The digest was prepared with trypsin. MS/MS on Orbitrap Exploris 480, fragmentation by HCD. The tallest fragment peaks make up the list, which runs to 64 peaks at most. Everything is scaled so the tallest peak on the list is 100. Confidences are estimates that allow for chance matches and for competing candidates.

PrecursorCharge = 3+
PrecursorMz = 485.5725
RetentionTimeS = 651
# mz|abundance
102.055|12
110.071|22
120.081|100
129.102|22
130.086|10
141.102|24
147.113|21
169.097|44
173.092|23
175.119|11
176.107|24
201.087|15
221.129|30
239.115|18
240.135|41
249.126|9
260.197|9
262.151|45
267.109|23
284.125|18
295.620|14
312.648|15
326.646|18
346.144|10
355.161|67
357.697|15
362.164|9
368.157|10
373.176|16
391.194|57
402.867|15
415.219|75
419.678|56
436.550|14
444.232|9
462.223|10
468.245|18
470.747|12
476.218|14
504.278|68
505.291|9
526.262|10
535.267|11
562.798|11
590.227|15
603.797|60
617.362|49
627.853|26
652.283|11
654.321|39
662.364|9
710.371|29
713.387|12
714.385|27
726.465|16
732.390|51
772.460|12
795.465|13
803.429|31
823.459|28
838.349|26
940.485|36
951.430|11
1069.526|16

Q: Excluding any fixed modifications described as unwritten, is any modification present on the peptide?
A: No, none.

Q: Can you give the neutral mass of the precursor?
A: By the relation M = (m/z − 1.00728) × 3, M is 1453.696 Da.

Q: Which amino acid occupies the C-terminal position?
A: R (arginine).

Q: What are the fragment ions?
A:
- 175.119: y1 +R
- 262.151: y2 +S
- 391.194: y3 +E
- 504.278: y4 +L
- 617.362: y5 +L
- 732.390: y6 +D
- 803.429: y7 +A
- 940.485: y8 +H
- 470.747: y8²⁺
- 1069.526: y9 +E
- 535.267: y9²⁺
- 603.797: y10²⁺ +H
- 402.867: y10³⁺
- 654.321: y11²⁺ +T
- 436.550: y11³⁺
- 249.126: b2 +FT
- 652.283: b5 +HEH
- 326.646: b5²⁺
- 362.164: b6²⁺ +A
- 838.349: b7 +D
- 419.678: b7²⁺
- 951.430: b8 +L
- 476.218: b8²⁺
- 714.385: y6-H2O
- 357.697: y6-H2O²⁺
- 526.262: y9-H2O²⁺
- 221.129: a2
- 239.115: internal-TH
- 267.109: internal-HE
- 368.157: internal-THE
- 102.055: immonium E
- 110.071: immonium H
- 120.081: immonium F

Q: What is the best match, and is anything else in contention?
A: FTHEHADLLESR - 99%